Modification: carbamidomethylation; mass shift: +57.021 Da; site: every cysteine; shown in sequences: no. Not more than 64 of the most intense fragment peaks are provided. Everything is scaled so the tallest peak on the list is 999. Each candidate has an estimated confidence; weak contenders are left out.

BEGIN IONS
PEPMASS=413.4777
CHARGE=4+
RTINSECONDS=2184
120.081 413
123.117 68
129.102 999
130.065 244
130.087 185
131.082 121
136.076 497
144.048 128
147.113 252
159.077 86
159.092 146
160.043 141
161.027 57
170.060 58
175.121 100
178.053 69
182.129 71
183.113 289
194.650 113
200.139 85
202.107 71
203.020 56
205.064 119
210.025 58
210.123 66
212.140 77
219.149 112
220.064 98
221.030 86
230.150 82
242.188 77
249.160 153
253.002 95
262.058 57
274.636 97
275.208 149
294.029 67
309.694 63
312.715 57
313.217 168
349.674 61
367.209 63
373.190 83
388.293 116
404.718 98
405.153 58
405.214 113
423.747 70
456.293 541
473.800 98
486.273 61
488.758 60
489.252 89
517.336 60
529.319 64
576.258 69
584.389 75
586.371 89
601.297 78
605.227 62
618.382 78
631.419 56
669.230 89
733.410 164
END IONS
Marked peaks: y1-H2O = 129.102; y1 = 147.113; y1-NH3 = 130.087; y2 = 275.208; imm(W) = 159.092; y3 = 388.293; y3^2 = 194.650; y8^2 = 473.800; b2-CH4SO = 212.140; b4 = 576.258; y9-H2O^2 = 529.319; y5 = 631.419
Best candidate: KM[+15.9949]NWETTLKDLKK - 90%
Calculated mass: 1649.8811 Da; Matched intensity: 28%; Source protein: ferredoxin--NADP(+) reductase (Esi_0112_0005, D8LCX8); Position in protein: 364-376; Species: Ectocarpus siliculosus; Measured neutral mass: 1649.882 Da

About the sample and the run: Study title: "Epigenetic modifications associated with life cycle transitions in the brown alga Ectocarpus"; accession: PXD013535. Species sampled: Ectocarpus siliculosus. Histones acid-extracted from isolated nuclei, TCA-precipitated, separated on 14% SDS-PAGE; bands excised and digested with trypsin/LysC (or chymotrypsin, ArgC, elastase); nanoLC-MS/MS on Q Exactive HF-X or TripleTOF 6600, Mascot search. Experimental condition: strain: Ec32; material: histones from isolated nuclei; extract: acid-extracted histones, SDS-PAGE gel band, protease digest. The proteins were cleaved with trypsin. Mass spectrometer: Q Exactive HF-X. Fragmentation method: HCD.